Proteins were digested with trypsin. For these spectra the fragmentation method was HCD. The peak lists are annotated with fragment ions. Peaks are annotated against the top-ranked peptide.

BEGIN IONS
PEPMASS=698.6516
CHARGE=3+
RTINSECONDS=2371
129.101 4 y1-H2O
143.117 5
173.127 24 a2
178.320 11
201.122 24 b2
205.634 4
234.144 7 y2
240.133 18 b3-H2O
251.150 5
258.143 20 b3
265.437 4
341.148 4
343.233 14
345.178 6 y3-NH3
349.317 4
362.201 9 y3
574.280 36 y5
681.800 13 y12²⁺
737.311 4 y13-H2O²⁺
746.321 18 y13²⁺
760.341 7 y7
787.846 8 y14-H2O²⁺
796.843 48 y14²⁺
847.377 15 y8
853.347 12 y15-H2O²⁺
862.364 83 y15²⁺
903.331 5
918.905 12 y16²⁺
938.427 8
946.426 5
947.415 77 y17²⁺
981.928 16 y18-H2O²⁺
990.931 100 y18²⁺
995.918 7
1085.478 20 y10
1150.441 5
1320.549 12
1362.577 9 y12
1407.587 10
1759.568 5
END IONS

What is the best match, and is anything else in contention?
1. ISGLMTENYHTSGEPDQSK, high, 99%

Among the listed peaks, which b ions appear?
b2 and b3.

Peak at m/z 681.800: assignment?
The peak at m/z 681.800 belongs to y12²⁺, i.e. the last 12 residues (NYHTSGEPDQSK), charge 2+.